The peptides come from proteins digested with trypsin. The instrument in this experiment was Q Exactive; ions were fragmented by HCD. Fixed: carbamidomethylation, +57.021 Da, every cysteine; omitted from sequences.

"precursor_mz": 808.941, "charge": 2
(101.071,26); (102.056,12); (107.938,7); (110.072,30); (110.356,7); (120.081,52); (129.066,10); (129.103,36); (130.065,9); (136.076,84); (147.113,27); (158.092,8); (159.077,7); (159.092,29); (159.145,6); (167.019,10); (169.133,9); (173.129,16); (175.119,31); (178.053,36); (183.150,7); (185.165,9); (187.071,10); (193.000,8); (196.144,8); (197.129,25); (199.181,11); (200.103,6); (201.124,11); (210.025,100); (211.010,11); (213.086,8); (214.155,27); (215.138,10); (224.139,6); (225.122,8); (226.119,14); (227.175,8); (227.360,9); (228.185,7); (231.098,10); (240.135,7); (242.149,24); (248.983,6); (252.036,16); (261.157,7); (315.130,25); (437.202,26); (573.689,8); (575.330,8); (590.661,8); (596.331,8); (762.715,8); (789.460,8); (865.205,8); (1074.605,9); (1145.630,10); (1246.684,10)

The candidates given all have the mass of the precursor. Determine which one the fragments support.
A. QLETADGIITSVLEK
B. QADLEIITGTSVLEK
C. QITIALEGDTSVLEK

A. Looking at matched b and y ions, we get 7 for A, 4 for B and 3 for C.

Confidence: 99%
Ions assigned: y1 at 147.113 | y5 at 575.330 | y7 at 789.460 | y10 at 1074.605 | y11 at 1145.630 | y12 at 1246.684 | b2 at 242.149 | y1-18 at 129.103 | b2-18 at 224.139 | b2-17 at 225.122 | a1 at 101.071 | a2 at 214.155 | imm E at 102.056